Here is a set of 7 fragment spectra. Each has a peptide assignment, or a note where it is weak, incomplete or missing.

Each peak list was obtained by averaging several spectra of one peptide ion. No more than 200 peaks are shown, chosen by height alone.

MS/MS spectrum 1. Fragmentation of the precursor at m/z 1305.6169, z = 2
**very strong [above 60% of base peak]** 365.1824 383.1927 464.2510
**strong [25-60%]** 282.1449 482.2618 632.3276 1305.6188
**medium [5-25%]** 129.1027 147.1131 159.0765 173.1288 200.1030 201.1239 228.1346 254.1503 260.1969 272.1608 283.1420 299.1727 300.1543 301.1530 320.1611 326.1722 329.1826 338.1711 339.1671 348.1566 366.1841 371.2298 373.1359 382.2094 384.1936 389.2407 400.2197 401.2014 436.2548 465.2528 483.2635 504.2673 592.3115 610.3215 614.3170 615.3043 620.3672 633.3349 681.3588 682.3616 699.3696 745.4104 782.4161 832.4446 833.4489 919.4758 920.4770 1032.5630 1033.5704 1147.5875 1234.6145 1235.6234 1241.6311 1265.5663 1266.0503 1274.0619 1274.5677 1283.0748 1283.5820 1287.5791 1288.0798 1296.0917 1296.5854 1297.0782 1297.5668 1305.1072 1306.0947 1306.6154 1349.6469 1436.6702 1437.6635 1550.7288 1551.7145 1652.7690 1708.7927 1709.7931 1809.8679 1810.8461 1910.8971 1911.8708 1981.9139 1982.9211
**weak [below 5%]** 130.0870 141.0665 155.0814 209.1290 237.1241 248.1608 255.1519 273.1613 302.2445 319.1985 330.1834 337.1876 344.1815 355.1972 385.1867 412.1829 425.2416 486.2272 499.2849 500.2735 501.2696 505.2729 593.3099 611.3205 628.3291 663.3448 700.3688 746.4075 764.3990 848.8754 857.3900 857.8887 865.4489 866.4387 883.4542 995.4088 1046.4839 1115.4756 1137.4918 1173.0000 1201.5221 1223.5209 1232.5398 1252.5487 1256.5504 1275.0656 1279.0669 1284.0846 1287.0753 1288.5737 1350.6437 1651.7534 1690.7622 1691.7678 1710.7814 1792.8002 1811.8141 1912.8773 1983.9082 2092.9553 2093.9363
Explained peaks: 147.11 [y1 +K] | 260.20 [y2 +I] | 389.24 [y3 +E] | 504.27 [y4 +D] | 632.33 [y5 +Q] | 745.41 [y6 +I] | 832.44 [y7 +S] | 919.48 [y8 +S] | 1032.56 [y9 +L] | 1147.59 [y10 +D] | 1234.61 [y11 +S] | 1349.65 [y12 +D] | 1436.67 [y13 +S] | 1550.73 [y14 +N] | 1708.79 [y16 +GT] | 1910.90 [y18 +TT] | 1981.91 [y19 +A] | 1691.77 [b16] | 129.10 [y1-H2O] | 130.09 [y1-NH3] | 371.23 [y3-H2O] | 614.32 [y5-H2O] | 615.30 [y5-NH3] | 1792.80 [y17-NH3] | 2092.96 [y20-NH3] | 1046.48 [y20-H2O(2+)] | 1305.62 [parent(2+)] | 283.14 [internal QAT-H2O] | 299.17 [internal VQA] | 301.15 [internal QAT] | 329.18 [internal TVQ] | 373.14 [internal QDE] | 400.22 [internal TVQA] | 486.23 [internal IQDE] | 330.18 [internal TVQ M+1] | 505.27 [y4 M+1] | 633.33 [y5 M+1] | 746.41 [y6 M+1] | 833.45 [y7 M+1] | 920.48 [y8 M+1] | 1033.57 [y9 M+1] | 1235.62 [y11 M+1] | 1350.64 [y12 M+1] | 1437.66 [y13 M+1] | 1551.71 [y14 M+1] | 1709.79 [y16 M+1] | 1710.78 [y16 M+2] | 1911.87 [y18 M+1] | 1912.88 [y18 M+2] | 1982.92 [y19 M+1] | 1983.91 [y19 M+2] | 2093.94 [y20-NH3 M+1]
Sequence: [+58.0055]-ELTVQATTGTNSDSDLSSIQDEIK
Reliability: confident, 98%

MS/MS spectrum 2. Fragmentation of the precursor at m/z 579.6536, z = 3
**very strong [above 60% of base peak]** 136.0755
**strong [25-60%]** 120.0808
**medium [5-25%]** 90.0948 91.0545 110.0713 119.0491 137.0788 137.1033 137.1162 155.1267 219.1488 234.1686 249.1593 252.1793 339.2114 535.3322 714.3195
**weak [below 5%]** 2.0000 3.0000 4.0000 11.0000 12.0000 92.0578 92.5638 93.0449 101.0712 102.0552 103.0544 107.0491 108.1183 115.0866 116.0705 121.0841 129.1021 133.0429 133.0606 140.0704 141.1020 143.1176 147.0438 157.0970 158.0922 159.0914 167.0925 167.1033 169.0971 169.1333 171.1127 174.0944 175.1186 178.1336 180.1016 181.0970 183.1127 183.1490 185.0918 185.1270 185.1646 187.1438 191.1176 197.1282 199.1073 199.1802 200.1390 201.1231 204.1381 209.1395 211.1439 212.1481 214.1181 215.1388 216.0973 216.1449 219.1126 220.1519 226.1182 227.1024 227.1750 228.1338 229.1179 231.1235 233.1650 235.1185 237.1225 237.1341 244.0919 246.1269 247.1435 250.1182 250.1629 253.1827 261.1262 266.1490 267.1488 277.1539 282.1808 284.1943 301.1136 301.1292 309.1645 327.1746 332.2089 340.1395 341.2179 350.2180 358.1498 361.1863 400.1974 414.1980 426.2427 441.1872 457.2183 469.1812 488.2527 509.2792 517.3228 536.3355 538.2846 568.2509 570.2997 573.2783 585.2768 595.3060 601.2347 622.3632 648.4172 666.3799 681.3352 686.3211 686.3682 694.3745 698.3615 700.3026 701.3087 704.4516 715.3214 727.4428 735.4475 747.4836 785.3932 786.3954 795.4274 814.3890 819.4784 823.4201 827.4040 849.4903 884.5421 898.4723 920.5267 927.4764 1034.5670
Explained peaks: 155.13 [y1 +K[+8.0142]] | 252.18 [y2 +P] | 339.21 [y3 +S] | 535.33 [y5 +PV] | 648.42 [y6 +I] | 747.48 [y7 +V] | 884.54 [y8 +H] | 277.15 [b2 +YL] | 137.12 [y1-H2O] | 234.17 [y2-H2O] | 517.32 [y5-H2O] | 249.16 [a2] | 301.11 [internal DQG] | 350.22 [internal HVI] | 358.15 [internal GYH] | 400.20 [internal YHV] | 414.20 [internal LDQG] | 457.22 [internal GYHV] | 101.07 [imm Q] | 110.07 [imm H] | 136.08 [imm Y] | 137.08 [imm Y M+1] | 250.16 [a2 M+1] | 253.18 [y2 M+1] | 536.34 [y5 M+1]
Sequence: YLLDQGYHVIPVSPK[+8.0142]
Reliability: confident, 99%
Source protein: Uncharacterized protein YccU (yccU, P75874) | Taxon: Escherichia coli

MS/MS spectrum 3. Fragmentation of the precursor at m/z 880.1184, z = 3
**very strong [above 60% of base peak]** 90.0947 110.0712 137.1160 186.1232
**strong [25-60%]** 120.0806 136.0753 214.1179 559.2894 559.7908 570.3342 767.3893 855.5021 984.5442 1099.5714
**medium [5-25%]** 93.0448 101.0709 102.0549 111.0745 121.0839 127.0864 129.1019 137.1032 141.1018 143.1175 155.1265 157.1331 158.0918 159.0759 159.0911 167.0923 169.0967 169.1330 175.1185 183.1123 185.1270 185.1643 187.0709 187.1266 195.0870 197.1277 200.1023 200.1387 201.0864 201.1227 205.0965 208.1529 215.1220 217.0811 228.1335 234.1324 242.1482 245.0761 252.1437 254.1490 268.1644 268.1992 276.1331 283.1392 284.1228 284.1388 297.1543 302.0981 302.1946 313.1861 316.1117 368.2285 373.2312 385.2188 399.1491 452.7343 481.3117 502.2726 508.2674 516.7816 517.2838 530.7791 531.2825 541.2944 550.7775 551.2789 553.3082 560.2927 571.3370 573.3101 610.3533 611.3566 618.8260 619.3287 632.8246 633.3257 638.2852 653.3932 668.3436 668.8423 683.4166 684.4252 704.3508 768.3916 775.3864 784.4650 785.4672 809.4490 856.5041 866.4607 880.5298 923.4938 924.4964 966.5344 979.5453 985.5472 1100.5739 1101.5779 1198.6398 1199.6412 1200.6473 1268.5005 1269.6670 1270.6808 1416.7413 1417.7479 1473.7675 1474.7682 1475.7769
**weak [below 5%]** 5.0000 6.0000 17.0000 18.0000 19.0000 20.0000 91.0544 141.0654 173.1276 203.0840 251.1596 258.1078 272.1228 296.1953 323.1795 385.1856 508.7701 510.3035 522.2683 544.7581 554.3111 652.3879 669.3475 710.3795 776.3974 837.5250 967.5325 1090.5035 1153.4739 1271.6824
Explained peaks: 175.12 [y1 +R] | 570.33 [y5] | 683.42 [y6 +L] | 784.47 [y7 +T] | 855.50 [y8 +A] | 984.54 [y9 +E] | 1099.57 [y10 +D] | 1198.64 [y11 +V] | 1269.67 [y12 +A] | 1416.74 [y13 +F] | 1473.77 [y14 +G] | 214.12 [b2 +NV] | 313.19 [b3 +V] | 158.09 [y1-NH3] | 385.22 [y3-NH3] | 553.31 [y5-NH3] | 966.53 [y9-H2O] | 186.12 [a2] | 276.13 [internal GFA] | 283.14 [internal PAN] | 316.11 [internal DEA] | 502.27 [internal VM[+57.0215]IT] | 101.07 [imm Q] | 102.05 [imm E] | 110.07 [imm H] | 120.08 [imm F] | 111.07 [imm H M+1] | 121.08 [imm F M+1] | 187.13 [a2 M+1] | 215.12 [b2 M+1] | 284.14 [internal PAN M+1] | 554.31 [y5-NH3 M+1] | 571.34 [y5 M+1] | 684.43 [y6 M+1] | 785.47 [y7 M+1] | 856.50 [y8 M+1] | 967.53 [y9-H2O M+1] | 985.55 [y9 M+1] | 1100.57 [y10 M+1] | 1101.58 [y10 M+2] | 1199.64 [y11 M+1] | 1200.65 [y11 M+2] | 1270.68 [y12 M+1] | 1271.68 [y12 M+2] | 1417.75 [y13 M+1] | 1474.77 [y14 M+1] | 1475.78 [y14 M+2]
Sequence: NVVM[+57.0215]ITAQNHGFAVDEATLPANLR
Reliability: possible, 55%
Next best: NVVMITAQNH[+57.0215]GFAVDEATLPANLR - possible, 40%
Positional isomers that this scan does not fully resolve.
Source protein: Carbamoyl phosphate synthase small chain (carA, P0A6F1) | Taxon: Escherichia coli

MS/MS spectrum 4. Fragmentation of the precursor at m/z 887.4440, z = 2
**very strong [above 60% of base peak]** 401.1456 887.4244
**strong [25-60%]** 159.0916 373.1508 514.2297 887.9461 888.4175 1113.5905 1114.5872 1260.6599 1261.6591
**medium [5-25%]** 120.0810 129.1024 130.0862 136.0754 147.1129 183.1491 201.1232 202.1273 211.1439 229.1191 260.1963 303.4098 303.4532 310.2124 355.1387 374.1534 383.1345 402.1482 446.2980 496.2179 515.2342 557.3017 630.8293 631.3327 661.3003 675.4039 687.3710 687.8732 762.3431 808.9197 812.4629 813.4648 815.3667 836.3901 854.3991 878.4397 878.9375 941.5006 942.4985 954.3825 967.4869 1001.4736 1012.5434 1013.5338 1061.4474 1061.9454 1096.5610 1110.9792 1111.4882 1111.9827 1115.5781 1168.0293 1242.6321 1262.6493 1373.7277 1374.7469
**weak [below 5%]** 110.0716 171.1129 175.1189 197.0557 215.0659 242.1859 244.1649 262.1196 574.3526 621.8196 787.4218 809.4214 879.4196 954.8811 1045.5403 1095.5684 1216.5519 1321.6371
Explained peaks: 147.11 [y1 +K] | 260.20 [y2 +L] | 446.30 [y4 +SV] | 574.35 [y5 +Q] | 675.40 [y6 +T] | 812.46 [y7 +H] | 941.50 [y8 +E] | 1012.54 [y9 +A] | 1113.59 [y10 +T] | 557.30 [y10(2+)] | 1260.66 [y11 +F] | 630.83 [y11(2+)] | 1373.73 [y12 +L] | 687.37 [y12(2+)] | 808.92 [y14(2+) +GW] | 215.07 [b2 +[+42.0106]-DG] | 401.15 [b3 +W] | 514.23 [b4 +L] | 661.30 [b5 +F] | 762.34 [b6 +T] | 129.10 [y1-H2O] | 130.09 [y1-NH3] | 242.19 [y2-H2O] | 1095.57 [y10-H2O] | 1096.56 [y10-NH3] | 1242.63 [y11-H2O] | 621.82 [y11-H2O(2+)] | 197.06 [b2-H2O] | 383.13 [b3-H2O] | 496.22 [b4-H2O] | 815.37 [b7-H2O] | 373.15 [a3] | 878.44 [parent-H2O(2+)] | 878.94 [parent-NH3(2+)] | 110.07 [imm H] | 120.08 [imm F] | 159.09 [imm W] | 374.15 [a3 M+1] | 402.15 [b3 M+1] | 515.23 [b4 M+1] | 631.33 [y11(2+) M+1] | 687.87 [y12(2+) M+1] | 809.42 [y14(2+) M+1] | 813.46 [y7 M+1] | 942.50 [y8 M+1] | 1013.53 [y9 M+1] | 1114.59 [y10 M+1] | 1115.58 [y10 M+2] | 1261.66 [y11 M+1] | 1262.65 [y11 M+2] | 1374.75 [y12 M+1]
Sequence: [+42.0106]-DGWLFTAEHTQSVLK
Reliability: confident, 99%
Source protein: Maltoporin (lamB, P02943) | Taxon: Escherichia coli

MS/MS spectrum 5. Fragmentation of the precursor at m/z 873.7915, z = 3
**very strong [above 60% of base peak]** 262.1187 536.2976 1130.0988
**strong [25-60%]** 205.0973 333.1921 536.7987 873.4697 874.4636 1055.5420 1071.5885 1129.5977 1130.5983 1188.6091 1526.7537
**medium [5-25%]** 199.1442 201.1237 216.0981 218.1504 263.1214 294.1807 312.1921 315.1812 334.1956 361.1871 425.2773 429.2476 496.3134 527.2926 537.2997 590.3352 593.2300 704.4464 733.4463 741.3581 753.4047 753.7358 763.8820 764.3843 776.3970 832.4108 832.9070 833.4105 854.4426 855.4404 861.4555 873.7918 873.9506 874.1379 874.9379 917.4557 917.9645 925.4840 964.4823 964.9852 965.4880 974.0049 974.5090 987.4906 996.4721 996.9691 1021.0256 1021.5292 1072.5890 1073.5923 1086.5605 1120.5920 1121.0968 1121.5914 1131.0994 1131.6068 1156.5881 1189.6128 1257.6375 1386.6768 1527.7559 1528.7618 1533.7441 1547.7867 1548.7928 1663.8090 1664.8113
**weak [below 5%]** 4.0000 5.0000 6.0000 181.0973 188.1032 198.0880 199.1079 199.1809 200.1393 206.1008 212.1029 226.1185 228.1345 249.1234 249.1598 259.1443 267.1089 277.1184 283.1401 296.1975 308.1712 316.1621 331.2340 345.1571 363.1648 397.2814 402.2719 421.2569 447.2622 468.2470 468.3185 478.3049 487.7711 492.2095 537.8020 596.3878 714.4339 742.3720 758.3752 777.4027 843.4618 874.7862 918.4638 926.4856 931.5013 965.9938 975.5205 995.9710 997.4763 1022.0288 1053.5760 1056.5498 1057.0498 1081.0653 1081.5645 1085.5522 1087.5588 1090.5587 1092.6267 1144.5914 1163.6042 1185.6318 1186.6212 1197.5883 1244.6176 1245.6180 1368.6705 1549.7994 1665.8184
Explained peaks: 218.15 [y2 +AK] | 331.23 [y3 +I] | 402.27 [y4 +A] | 590.34 [y6 +GM] | 776.40 [y8 +GE] | 205.10 [b2 +GF] | 262.12 [b3 +G] | 361.19 [b4 +V] | 1092.63 [b11] | 1547.79 [b15] | 200.14 [y2-H2O] | 201.12 [y2-NH3] | 333.19 [a4] | 873.79 [parent(3+)] | 294.18 [internal PTL-H2O] | 308.17 [internal AVH] | 312.19 [internal PTL] | 397.28 [internal LIAV] | 421.26 [internal IAVH] | 425.28 [internal PTLI] | 496.31 [internal PTLIA] | 206.10 [b2 M+1] | 263.12 [b3 M+1] | 334.20 [a4 M+1] | 777.40 [y8 M+1] | 874.14 [parent(3+) M+1] | 1548.79 [b15 M+1] | 1549.80 [b15 M+2]
Sequence: GFGVPTLIAVHPENDPK[+71.0371]GEGMAIAK
Reliability: probable, 90%
Source protein: Ketol-acid reductoisomerase (NADP(+)) (ilvC, P05793) | Taxon: Escherichia coli

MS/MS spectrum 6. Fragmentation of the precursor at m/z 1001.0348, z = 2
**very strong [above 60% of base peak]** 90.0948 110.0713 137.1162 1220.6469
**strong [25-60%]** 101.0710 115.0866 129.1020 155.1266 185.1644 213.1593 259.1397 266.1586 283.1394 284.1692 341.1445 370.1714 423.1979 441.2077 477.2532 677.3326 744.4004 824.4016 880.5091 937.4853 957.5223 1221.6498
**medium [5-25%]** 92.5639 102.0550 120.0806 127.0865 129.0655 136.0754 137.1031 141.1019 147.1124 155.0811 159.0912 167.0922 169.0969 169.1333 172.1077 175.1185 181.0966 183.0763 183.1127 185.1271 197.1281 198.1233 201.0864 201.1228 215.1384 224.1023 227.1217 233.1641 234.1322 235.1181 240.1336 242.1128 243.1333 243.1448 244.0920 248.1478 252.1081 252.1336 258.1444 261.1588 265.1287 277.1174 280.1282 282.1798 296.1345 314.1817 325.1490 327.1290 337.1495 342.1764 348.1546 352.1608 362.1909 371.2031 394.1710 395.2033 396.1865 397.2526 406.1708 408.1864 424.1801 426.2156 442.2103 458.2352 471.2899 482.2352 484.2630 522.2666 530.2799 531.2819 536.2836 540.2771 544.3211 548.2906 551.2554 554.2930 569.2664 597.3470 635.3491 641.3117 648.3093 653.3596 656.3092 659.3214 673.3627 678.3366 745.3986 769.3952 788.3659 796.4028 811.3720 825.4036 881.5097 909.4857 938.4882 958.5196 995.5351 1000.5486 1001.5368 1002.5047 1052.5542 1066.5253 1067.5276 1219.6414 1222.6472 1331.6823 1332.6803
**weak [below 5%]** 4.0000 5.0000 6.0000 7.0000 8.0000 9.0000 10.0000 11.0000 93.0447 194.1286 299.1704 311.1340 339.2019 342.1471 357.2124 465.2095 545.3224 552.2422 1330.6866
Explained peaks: 155.13 [y1 +K[+8.0142]] | 284.17 [y2 +E] | 397.25 [y3 +I] | 544.32 [y4 +F] | 673.36 [y5 +E] | 744.40 [y6 +A] | 880.51 [y7 +K[+8.0142]] | 995.54 [y8 +D] | 1052.55 [y9 +G] | 1220.65 [y11 +PA] | 213.16 [b2 +VL] | 357.21 [b4 +SG] | 653.36 [b7 +PQA] | 137.12 [y1-H2O] | 266.16 [y2-H2O] | 1330.69 [y12-H2O] | 1331.68 [y12-NH3] | 282.18 [b3-H2O] | 339.20 [b4-H2O] | 635.35 [b7-H2O] | 185.16 [a2] | 224.10 [internal SGP-H2O] | 240.13 [internal LSG-H2O] | 242.11 [internal SGP] | 244.09 [internal AGD] | 258.14 [internal LSG] | 283.14 [internal GPQ] | 341.14 [internal PAGD] | 348.15 [internal AEF] | 370.17 [internal SGPQ] | 477.25 [internal PAGDK[+8.0142]] | 484.26 [internal K[+8.0142]AEF] | 522.27 [internal PQAQP] | 548.29 [internal PAGDK[+8.0142]A] | 101.07 [imm Q] | 102.06 [imm E] | 120.08 [imm F] | 342.15 [internal PAGD M+1] | 545.32 [y4 M+1] | 745.40 [y6 M+1] | 881.51 [y7 M+1] | 1221.65 [y11 M+1] | 1222.65 [y11 M+2] | 1332.68 [y12-NH3 M+1]
Sequence: VLSGPQAQPAGDK[+8.0142]AEFIEK[+8.0142]
Reliability: confident, 99%
Source protein: 6-phosphogluconate dehydrogenase, decarboxylating (gnd, P00350) | Taxon: Escherichia coli

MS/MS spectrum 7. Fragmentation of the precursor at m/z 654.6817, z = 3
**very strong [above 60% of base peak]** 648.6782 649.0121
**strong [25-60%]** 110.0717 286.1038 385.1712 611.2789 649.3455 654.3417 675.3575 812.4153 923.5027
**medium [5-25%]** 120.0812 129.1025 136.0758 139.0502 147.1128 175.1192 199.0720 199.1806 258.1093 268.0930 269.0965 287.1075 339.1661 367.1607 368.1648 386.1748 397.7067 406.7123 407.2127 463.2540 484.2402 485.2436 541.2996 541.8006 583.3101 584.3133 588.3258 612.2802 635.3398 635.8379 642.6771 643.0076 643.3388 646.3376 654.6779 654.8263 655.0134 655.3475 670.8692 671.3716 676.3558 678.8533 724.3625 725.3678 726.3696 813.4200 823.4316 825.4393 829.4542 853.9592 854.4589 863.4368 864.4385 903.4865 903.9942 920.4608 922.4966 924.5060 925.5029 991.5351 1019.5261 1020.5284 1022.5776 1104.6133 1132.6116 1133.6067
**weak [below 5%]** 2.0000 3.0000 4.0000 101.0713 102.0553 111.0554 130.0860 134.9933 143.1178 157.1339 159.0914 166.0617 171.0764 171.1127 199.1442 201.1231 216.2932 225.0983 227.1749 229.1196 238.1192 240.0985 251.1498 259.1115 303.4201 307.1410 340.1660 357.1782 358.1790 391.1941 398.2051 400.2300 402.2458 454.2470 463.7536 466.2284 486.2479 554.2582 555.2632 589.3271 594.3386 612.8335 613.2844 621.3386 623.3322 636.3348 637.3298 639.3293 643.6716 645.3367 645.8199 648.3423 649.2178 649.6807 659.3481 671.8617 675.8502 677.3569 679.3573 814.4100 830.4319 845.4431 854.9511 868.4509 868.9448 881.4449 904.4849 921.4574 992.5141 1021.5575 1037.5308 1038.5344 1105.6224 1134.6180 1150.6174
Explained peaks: 175.12 [y1 +R] | 402.25 [y3 +LN] | 588.33 [y4 +W] | 675.36 [y5 +S] | 812.42 [y6 +H] | 406.71 [y6(2+)] | 463.25 [y7(2+) +I] | 541.30 [y9(2+) +GV] | 675.85 [y12(2+) +PGD] | 853.96 [y15(2+) +SLR] | 903.49 [y16(2+) +V] | 881.44 [b9] | 1037.53 [b11 +GV] | 1150.62 [b12 +I] | 397.71 [y6-H2O(2+)] | 454.25 [y7-H2O(2+)] | 845.44 [y15-NH3(2+)] | 139.05 [b2-H2O] | 238.12 [b3-H2O] | 594.34 [b6-H2O] | 863.44 [b9-H2O] | 920.46 [b10-H2O] | 1019.53 [b11-H2O] | 1132.61 [b12-H2O] | 635.34 [b13-H2O(2+)] | 678.85 [b14-H2O(2+)] | 648.68 [parent-H2O(3+)] | 654.68 [parent(3+)] | 201.12 [internal SL] | 225.10 [internal HS] | 251.15 [internal IH] | 110.07 [imm H] | 159.09 [imm W] | 398.21 [y6-H2O(2+) M+1] | 407.21 [y6(2+) M+1] | 463.75 [y7(2+) M+1] | 541.80 [y9(2+) M+1] | 589.33 [y4 M+1] | 635.84 [b13-H2O(2+) M+1] | 636.33 [b13-H2O(2+) M+2] | 649.01 [parent-H2O(3+) M+1] | 649.35 [parent-H2O(3+) M+2] | 649.68 [parent-H2O(3+) M+3] | 655.01 [parent(3+) M+1] | 676.36 [y5 M+1] | 677.36 [y5 M+2] | 679.36 [b14-H2O(2+) M+1] | 813.42 [y6 M+1] | 814.41 [y6 M+2] | 854.46 [y15(2+) M+1] | 854.95 [y15(2+) M+2] | 864.44 [b9-H2O M+1] | 903.99 [y16(2+) M+1] | 904.48 [y16(2+) M+2] | 921.46 [b10-H2O M+1] | 1020.53 [b11-H2O M+1] | 1038.53 [b11 M+1] | 1133.61 [b12-H2O M+1] | 1134.62 [b12-H2O M+2]
Sequence: [+42.0106]-GGVSLRPGDGVIHSWLNR
Reliability: confident, 99%
Source protein: Aconitate hydratase B (acnB, P36683) | Taxon: Escherichia coli

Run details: The biological material was derived from Escherichia coli. Dissociation method: HCD.